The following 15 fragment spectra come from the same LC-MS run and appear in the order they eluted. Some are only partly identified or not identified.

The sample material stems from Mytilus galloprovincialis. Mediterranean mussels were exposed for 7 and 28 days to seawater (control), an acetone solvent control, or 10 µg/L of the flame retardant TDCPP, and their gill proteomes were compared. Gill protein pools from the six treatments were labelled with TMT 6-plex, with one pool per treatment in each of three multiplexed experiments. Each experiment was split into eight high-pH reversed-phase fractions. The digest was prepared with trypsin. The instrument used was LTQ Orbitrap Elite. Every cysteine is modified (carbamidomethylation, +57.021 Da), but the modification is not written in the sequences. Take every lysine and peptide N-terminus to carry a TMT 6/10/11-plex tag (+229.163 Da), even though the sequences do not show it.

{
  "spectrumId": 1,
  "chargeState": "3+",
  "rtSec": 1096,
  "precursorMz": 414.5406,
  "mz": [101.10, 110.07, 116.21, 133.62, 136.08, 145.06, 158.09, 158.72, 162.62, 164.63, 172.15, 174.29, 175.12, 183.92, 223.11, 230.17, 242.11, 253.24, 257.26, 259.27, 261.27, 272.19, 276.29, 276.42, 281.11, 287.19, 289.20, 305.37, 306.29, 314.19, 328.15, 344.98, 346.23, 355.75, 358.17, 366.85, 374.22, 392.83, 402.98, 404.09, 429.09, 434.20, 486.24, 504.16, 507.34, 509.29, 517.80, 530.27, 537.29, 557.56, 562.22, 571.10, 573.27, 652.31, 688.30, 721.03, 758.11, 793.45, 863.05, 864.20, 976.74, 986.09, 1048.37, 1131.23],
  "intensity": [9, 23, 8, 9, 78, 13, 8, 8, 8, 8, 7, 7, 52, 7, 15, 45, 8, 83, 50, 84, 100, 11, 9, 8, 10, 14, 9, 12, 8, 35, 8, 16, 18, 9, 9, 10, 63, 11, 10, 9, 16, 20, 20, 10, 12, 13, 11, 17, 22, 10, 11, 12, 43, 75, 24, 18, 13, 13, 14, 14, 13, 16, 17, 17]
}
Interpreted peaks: {"136.08": "immonium Y", "652.31": "b4", "374.22": "b2", "175.12": "y1", "230.17": "whole tag", "573.27": "y5-NH3", "314.19": "y2-NH3", "688.30": "y6-NH3", "537.29": "b3", "486.24": "y4-NH3", "346.23": "a2", "287.19": "b1", "509.29": "a3", "158.09": "y1-NH3"}
Likeliest peptide: GSYDSGDRR
Probability: 95%
Molecular formula: C47[13C]4H81N16[15N]O19
Explained intensity: 37%
Bonds covered: 5 of 8

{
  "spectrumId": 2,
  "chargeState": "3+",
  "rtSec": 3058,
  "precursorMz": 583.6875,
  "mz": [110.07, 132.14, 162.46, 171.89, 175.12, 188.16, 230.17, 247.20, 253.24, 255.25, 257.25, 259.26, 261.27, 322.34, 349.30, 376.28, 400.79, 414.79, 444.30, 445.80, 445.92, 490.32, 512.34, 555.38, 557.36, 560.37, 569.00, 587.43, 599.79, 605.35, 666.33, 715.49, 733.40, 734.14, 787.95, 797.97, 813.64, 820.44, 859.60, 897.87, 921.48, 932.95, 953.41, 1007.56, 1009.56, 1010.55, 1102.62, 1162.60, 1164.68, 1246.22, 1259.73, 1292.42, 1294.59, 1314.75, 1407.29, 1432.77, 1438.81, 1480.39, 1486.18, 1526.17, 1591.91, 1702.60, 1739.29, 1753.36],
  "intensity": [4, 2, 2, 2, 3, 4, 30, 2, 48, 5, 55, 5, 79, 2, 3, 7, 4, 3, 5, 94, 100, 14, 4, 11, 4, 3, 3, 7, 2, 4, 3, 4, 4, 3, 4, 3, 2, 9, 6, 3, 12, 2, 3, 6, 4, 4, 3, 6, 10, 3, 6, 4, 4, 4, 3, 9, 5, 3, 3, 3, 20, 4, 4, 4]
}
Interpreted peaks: {"230.17": "whole tag", "490.32": "y2", "921.48": "y6", "820.44": "y5", "376.28": "y1", "587.43": "b1", "1259.73": "b7", "715.49": "b2", "733.40": "y4", "605.35": "y3", "414.79": "b3 2+"}
Likeliest peptide: KQITSQDNK
Probability: 90%
Molecular formula: C67[13C]12H136N17[15N]3O23
Explained intensity: 14%
Bonds covered: 8 of 8
Protein's organism: Mytilus galloprovincialis

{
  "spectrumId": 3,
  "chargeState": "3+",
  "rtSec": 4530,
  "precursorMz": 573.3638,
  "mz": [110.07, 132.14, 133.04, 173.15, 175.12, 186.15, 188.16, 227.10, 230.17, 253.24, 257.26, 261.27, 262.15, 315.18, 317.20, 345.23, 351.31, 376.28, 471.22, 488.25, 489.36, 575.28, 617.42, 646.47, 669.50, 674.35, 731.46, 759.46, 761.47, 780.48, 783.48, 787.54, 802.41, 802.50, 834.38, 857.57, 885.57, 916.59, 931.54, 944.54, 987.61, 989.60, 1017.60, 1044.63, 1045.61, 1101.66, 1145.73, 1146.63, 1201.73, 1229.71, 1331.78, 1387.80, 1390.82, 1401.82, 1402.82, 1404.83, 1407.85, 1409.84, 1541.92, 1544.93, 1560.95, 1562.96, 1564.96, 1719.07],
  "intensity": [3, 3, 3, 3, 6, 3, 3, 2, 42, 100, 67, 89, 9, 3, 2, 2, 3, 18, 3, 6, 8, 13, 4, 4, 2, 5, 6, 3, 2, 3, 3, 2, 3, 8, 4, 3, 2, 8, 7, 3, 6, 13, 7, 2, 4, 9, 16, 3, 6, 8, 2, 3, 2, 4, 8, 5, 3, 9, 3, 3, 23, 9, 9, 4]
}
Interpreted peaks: {"230.17": "whole tag", "376.28": "y1", "1101.66": "b6", "1229.71": "b7", "489.36": "y2", "916.59": "b4", "802.50": "y5", "931.54": "y6", "731.46": "y4", "1201.73": "a7", "617.42": "y3", "646.47": "a2", "1044.63": "y7", "787.54": "b3", "317.20": "b1"}
Likeliest peptide: SKIEANQLK
Probability: 90%
Molecular formula: C68[13C]12H139N16[15N]3O21
Explained intensity: 21%
Bonds covered: 8 of 8
Protein's organism: Mytilus galloprovincialis

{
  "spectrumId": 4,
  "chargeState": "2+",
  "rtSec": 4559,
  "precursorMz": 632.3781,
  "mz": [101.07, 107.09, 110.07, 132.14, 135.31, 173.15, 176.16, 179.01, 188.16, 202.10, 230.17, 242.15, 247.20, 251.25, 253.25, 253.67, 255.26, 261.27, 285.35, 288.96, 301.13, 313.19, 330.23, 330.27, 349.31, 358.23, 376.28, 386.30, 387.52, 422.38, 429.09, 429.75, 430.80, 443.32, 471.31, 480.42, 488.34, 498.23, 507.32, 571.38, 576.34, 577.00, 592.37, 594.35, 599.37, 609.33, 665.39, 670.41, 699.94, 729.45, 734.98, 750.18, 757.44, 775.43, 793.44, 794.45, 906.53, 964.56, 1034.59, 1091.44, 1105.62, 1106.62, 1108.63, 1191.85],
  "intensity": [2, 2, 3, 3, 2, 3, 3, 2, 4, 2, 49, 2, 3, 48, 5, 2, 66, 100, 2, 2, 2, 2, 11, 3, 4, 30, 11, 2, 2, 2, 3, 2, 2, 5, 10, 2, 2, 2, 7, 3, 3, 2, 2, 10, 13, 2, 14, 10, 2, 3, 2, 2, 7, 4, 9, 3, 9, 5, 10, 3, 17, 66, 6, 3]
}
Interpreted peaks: {"230.17": "whole tag", "358.23": "b1", "665.39": "y4", "599.37": "b3", "376.28": "y1", "330.23": "a1", "594.35": "y3", "670.41": "b4", "471.31": "b2", "793.44": "y5", "906.53": "y6", "507.32": "y2", "757.44": "b5", "443.32": "a2", "775.43": "y5-H2O", "571.38": "a3", "576.34": "y3-H2O", "729.45": "a5", "101.07": "immonium Q", "313.19": "internal LQA"}
Likeliest peptide: QLQASMK
Probability: 99%
Molecular formula: C49[13C]8H100N12[15N]2O15S
Explained intensity: 34%
Bonds covered: 6 of 6
Protein's organism: Mytilus galloprovincialis

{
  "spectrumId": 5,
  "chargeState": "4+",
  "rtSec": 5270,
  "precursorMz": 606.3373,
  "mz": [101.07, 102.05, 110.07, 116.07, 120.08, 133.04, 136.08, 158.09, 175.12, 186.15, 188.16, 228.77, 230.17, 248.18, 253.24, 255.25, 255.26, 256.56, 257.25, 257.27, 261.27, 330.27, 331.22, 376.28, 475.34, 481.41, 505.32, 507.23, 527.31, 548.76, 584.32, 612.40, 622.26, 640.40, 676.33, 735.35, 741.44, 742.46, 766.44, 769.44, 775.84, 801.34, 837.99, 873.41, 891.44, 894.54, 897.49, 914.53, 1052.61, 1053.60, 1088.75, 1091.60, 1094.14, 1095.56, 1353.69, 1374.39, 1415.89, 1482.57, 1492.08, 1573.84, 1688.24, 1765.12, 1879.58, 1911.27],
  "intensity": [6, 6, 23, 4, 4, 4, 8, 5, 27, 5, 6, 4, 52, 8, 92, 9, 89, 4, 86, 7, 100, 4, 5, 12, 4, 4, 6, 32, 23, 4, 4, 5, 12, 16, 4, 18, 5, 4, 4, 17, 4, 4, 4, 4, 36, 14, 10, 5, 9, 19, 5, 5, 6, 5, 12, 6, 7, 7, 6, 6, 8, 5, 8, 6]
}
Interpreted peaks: {"230.17": "whole tag", "891.44": "y8", "507.23": "y4", "175.12": "y1", "527.31": "b3-NH3", "735.35": "y6", "769.44": "b5-NH3", "640.40": "b4-NH3", "622.26": "y5", "897.49": "b6-NH3", "136.08": "immonium Y", "101.07": "immonium Q", "102.05": "immonium E", "331.22": "b1", "158.09": "y1-NH3", "914.53": "b6", "133.04": "immonium C(cam)"}
Likeliest peptide: TGRLEQPYKGVIDCTAR
Probability: 90%
Molecular formula: C99[13C]8H178N28[15N]2O31S
Explained intensity: 30%
Bonds covered: 7 of 16
Protein's organism: Mytilus galloprovincialis

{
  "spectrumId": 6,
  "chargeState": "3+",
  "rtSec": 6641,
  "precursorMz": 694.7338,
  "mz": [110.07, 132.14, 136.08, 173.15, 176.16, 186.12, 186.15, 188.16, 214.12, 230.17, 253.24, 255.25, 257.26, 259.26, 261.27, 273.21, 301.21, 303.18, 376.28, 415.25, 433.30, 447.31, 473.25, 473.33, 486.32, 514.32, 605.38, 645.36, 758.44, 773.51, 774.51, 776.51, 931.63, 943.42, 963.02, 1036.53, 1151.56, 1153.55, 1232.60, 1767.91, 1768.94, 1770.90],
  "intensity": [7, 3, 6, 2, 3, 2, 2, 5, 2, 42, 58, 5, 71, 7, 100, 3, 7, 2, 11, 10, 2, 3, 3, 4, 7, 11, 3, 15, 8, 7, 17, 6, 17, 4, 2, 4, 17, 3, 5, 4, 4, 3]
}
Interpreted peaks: {"230.17": "whole tag", "1151.56": "b8", "931.63": "y4", "645.36": "b4", "376.28": "y1", "514.32": "b3", "415.25": "b2", "758.44": "b5", "486.32": "a3", "301.21": "b1", "136.08": "immonium Y", "1036.53": "b7", "273.21": "a1"}
Likeliest peptide: ANVMLYDDPTKK
Probability: 99%
Molecular formula: C85[13C]12H159N18[15N]3O26S
Explained intensity: 32%
Bonds covered: 8 of 11
Protein's organism: Mytilus galloprovincialis

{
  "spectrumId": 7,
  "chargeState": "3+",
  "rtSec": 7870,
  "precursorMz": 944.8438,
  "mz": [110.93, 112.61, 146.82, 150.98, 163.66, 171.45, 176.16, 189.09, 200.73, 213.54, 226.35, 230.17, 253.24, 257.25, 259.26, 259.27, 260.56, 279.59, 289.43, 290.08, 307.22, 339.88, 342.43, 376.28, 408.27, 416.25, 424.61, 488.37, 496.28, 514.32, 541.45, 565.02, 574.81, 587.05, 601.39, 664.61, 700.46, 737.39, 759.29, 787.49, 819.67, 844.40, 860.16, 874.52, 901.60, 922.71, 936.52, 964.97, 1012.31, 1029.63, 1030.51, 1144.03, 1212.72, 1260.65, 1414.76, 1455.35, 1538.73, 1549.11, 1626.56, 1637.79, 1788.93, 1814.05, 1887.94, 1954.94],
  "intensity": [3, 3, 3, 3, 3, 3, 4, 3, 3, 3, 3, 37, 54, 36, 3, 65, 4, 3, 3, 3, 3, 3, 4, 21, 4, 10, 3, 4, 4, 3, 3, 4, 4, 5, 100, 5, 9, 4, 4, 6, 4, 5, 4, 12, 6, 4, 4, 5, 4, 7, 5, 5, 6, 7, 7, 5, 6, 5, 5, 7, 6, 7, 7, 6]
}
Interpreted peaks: {"601.39": "y3", "230.17": "whole tag", "376.28": "y1", "874.52": "y6", "416.25": "b1", "700.46": "y4", "1414.76": "b9", "1887.94": "b13", "1212.72": "b7", "787.49": "y5"}
Likeliest peptide: WVGKGPESDSWEAASSVPQK
Probability: 90%
Molecular formula: C119[13C]12H201N28[15N]3O38
Explained intensity: 37%
Bonds covered: 9 of 19
Protein's organism: Mytilus galloprovincialis

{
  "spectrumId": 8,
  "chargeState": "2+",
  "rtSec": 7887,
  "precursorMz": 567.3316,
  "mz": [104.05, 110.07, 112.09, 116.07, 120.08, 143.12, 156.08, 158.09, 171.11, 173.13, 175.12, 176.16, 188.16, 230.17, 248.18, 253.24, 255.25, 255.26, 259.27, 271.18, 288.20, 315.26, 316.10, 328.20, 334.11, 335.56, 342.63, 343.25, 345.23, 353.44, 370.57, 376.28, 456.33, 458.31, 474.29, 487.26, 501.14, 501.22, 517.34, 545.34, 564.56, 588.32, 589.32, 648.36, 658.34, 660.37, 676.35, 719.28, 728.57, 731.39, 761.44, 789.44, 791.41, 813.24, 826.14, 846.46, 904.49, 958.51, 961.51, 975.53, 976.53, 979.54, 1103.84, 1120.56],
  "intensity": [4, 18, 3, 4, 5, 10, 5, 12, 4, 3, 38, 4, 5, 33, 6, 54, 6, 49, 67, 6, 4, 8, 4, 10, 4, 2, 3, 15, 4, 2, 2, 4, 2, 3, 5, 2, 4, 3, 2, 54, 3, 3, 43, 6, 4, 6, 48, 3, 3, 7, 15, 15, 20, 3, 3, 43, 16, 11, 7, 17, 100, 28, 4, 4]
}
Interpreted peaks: {"545.34": "y5", "676.35": "b4", "589.32": "b3", "846.46": "b6", "175.12": "y1", "230.17": "whole tag", "791.41": "y7", "343.25": "b1", "789.44": "b5", "761.44": "a5", "158.09": "y1-NH3", "328.20": "y3-NH3", "315.26": "a1", "648.36": "a4", "660.37": "y6", "271.18": "y2-NH3", "474.29": "b2", "334.11": "internal MDS", "316.10": "internal MDS-H2O", "658.34": "b4-H2O", "104.05": "immonium M", "345.23": "y3", "288.20": "y2", "112.09": "immonium R-NH3", "458.31": "y4"}
Likeliest peptide: LMDSIGLR
Probability: 99%
Molecular formula: C46[13C]4H89N12[15N]O14S
Explained intensity: 46%
Bonds covered: 7 of 7
Protein's organism: Mytilus galloprovincialis

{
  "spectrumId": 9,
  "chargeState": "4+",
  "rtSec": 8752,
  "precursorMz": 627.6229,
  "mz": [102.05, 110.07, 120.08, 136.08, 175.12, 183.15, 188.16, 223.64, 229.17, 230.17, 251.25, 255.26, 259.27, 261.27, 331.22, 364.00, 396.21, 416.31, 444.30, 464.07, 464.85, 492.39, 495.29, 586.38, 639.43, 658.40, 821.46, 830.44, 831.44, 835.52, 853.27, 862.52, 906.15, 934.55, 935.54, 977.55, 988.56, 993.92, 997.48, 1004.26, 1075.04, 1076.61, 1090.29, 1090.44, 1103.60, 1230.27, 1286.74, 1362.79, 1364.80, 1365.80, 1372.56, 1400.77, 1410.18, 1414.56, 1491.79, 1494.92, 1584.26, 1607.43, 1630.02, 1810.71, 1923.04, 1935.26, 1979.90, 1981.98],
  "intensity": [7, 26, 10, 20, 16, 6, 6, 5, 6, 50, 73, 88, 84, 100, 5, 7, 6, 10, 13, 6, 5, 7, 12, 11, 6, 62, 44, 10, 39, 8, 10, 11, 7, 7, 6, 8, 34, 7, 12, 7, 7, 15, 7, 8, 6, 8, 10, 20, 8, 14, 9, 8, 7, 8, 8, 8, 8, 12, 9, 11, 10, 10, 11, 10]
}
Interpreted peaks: {"658.40": "b4", "230.17": "whole tag", "821.46": "b5", "988.56": "y6", "136.08": "immonium Y", "175.12": "y1", "444.30": "b2", "416.31": "a2", "934.55": "b6", "102.05": "immonium E", "1103.60": "y7", "331.22": "b1"}
Likeliest peptide: TIVDYILKDPTEKER
Probability: 99%
Molecular formula: C105[13C]12H194N23[15N]3O33
Explained intensity: 25%
Bonds covered: 8 of 14

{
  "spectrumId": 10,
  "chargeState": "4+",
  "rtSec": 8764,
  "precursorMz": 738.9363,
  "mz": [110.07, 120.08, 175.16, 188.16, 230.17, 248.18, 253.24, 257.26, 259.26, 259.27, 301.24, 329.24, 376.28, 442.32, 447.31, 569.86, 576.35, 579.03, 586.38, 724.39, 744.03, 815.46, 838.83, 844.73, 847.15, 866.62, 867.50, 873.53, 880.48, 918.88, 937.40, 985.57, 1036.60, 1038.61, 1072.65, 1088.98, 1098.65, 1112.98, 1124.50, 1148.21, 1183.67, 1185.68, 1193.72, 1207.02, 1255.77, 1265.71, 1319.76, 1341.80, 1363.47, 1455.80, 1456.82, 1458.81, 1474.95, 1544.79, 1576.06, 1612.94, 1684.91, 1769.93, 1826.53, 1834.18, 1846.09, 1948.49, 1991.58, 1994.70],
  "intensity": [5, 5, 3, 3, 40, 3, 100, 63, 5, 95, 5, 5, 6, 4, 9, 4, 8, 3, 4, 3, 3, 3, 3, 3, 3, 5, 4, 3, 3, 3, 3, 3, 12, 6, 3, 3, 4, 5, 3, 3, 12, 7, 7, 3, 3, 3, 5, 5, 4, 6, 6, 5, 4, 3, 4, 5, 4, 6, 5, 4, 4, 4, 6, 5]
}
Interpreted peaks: {"230.17": "whole tag", "447.31": "y2", "576.35": "y3", "1193.72": "y6", "376.28": "y1", "301.24": "a1", "329.24": "b1", "120.08": "immonium F", "1612.94": "b10", "1098.65": "b13-H2O 2+", "442.32": "b2", "1255.77": "b7"}
Likeliest peptide: VLKDNNLIEDFPKYEAK
Probability: 90%
Molecular formula: C125[13C]16H226N26[15N]4O37
Explained intensity: 18%
Bonds covered: 8 of 16
Protein's organism: Mytilus galloprovincialis

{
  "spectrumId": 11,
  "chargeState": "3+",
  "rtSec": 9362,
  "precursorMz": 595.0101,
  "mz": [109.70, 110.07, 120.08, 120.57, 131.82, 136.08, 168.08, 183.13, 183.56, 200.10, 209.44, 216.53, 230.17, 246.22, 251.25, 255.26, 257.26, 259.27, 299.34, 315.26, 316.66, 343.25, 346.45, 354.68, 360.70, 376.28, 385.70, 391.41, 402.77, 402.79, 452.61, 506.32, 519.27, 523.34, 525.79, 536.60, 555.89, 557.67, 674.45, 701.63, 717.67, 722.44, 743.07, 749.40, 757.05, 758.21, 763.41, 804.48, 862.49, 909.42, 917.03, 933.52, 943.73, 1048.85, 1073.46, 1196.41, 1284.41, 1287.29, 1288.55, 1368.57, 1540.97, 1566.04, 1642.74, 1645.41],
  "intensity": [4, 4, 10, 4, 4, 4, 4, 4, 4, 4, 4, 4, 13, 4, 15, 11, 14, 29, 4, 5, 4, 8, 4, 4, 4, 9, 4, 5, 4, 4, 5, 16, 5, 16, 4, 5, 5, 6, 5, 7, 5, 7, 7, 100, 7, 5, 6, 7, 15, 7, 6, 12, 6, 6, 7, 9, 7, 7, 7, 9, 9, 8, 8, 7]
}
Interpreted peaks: {"749.40": "b4", "506.32": "b2", "523.34": "y2", "862.49": "b5", "230.17": "whole tag", "933.52": "b6", "120.08": "immonium F", "376.28": "y1", "343.25": "b1", "722.44": "y4", "315.26": "a1", "136.08": "immonium Y"}
Likeliest peptide: LYQDIAQQAFK
Probability: 99%
Molecular formula: C77[13C]8H133N17[15N]2O22
Explained intensity: 39%
Bonds covered: 8 of 10
Protein's organism: Mytilus galloprovincialis

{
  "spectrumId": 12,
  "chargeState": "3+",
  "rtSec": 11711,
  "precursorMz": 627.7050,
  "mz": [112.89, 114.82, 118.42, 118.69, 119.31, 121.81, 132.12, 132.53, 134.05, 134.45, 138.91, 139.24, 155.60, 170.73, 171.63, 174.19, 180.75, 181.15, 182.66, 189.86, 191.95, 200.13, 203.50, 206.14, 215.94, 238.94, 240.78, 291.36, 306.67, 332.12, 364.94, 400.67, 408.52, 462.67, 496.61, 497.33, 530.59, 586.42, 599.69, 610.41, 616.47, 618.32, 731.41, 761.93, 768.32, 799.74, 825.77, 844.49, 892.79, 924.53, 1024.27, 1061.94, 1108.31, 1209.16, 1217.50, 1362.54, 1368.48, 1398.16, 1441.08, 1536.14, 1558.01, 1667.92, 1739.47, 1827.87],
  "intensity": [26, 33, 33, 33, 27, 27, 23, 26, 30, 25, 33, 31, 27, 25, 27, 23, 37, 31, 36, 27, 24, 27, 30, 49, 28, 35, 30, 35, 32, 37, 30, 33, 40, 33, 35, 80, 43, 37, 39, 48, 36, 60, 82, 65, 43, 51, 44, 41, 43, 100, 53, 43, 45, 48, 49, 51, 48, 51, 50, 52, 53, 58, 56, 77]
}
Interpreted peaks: {"924.53": "b7", "731.41": "y7", "497.33": "b3", "618.32": "y6", "610.41": "b4", "844.49": "y8"}
Likeliest peptide: VPALEGQLIILASGDR
Probability: 90%
Molecular formula: C81[13C]4H146N21[15N]O25
Explained intensity: 16%
Bonds covered: 6 of 15
Protein's organism: Mytilus galloprovincialis

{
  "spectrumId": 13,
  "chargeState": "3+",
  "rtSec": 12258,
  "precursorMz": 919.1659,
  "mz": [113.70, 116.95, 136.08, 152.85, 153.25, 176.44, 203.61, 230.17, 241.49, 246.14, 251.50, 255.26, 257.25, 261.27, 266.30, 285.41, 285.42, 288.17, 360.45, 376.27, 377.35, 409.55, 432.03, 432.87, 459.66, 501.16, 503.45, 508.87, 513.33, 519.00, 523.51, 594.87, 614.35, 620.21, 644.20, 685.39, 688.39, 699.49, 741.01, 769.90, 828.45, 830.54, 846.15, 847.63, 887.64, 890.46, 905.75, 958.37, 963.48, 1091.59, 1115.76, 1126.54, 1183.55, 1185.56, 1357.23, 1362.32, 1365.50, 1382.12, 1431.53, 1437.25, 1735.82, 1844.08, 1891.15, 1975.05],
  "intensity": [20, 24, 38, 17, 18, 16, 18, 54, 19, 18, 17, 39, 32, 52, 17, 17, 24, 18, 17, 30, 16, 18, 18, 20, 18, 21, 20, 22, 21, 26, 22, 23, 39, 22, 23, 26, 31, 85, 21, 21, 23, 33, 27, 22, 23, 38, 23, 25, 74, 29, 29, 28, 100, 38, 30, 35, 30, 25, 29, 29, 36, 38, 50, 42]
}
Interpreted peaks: {"1183.55": "b9", "699.49": "y4", "963.48": "b7", "230.17": "whole tag", "614.35": "b4", "136.08": "immonium Y", "830.54": "y5", "376.27": "y1", "1126.54": "b8", "685.39": "b5"}
Likeliest peptide: GPMVAYDYGIVTDTNVMPIIK
Probability: 90%
Molecular formula: C120[13C]8H205N25[15N]2O35S2
Explained intensity: 27%
Bonds covered: 8 of 20
Protein's organism: Mytilus galloprovincialis

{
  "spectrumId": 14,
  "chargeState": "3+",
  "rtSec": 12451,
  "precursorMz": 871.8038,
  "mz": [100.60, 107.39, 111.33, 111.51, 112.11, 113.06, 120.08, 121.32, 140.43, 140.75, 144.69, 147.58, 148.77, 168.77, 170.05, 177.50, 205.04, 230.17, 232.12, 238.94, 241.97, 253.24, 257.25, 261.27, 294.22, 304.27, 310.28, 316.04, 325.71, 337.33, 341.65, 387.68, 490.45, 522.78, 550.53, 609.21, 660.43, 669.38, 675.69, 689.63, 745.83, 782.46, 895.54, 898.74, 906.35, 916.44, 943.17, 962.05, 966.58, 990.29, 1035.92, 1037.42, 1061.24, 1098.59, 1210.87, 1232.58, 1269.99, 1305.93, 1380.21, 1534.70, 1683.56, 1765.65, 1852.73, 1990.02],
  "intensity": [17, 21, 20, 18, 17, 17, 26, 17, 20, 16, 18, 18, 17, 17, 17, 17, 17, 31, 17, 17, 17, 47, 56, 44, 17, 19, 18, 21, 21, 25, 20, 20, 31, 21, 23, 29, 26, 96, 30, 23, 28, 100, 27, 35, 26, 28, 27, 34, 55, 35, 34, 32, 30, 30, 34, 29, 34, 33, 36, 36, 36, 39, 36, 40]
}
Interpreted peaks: {"782.46": "b5", "669.38": "b4", "966.58": "b7", "230.17": "whole tag", "895.54": "b6", "120.08": "immonium F"}
Likeliest peptide: LNPDLIAIGYGQFEFSDQK
Probability: 60%
Other candidates: another sequence or form (40%)

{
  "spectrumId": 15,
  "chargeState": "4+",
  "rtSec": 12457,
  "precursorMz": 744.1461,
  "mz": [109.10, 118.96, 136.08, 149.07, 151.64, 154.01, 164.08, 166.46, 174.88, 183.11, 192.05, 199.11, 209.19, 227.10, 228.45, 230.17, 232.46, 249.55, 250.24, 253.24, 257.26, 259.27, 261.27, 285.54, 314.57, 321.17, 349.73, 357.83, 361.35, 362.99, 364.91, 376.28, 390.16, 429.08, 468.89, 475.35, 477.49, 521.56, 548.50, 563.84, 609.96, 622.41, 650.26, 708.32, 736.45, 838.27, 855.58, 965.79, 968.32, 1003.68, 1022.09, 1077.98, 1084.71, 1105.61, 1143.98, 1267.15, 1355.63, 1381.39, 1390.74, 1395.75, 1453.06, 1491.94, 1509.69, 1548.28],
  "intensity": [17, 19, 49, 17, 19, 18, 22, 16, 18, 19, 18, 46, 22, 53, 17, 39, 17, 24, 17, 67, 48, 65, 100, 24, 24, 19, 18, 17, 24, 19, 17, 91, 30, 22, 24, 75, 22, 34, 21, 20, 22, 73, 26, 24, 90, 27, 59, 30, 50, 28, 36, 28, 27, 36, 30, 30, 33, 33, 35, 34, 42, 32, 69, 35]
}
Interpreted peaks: {"376.28": "y1", "736.45": "y4", "475.35": "y2", "622.41": "y3", "1509.69": "b10", "136.08": "immonium Y", "230.17": "whole tag", "1105.61": "b7", "390.16": "internal PEY"}
Likeliest peptide: RVFIMDNCEDLIPEYLNFVK
Probability: 90%
Molecular formula: C130[13C]8H215N29[15N]2O37S2
Explained intensity: 25%
Bonds covered: 6 of 19